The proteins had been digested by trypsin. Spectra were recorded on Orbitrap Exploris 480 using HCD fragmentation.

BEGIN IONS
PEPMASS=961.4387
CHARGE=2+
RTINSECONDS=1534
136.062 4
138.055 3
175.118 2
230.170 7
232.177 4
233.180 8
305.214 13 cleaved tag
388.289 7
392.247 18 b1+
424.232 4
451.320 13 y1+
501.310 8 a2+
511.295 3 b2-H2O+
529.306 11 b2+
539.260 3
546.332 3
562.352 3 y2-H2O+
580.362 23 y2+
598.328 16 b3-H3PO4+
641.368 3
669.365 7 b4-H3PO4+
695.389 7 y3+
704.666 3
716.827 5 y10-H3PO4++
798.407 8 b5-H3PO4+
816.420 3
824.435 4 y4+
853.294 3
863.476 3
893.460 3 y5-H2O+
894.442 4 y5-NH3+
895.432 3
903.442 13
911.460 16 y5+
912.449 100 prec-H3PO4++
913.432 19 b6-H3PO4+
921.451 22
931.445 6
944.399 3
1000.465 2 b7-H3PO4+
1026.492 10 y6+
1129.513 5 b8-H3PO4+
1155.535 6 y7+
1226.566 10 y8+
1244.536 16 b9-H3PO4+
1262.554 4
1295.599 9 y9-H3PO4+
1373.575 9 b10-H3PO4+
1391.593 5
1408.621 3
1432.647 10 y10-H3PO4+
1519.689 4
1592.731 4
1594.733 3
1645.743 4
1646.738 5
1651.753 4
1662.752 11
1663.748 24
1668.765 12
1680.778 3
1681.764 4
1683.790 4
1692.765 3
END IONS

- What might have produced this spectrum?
  [+304.2071]-SHS[+79.9663]AEDSEDEK[+304.2071]
P(correct): 0.99
Other candidates: none in contention

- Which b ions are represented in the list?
  b1 and b2.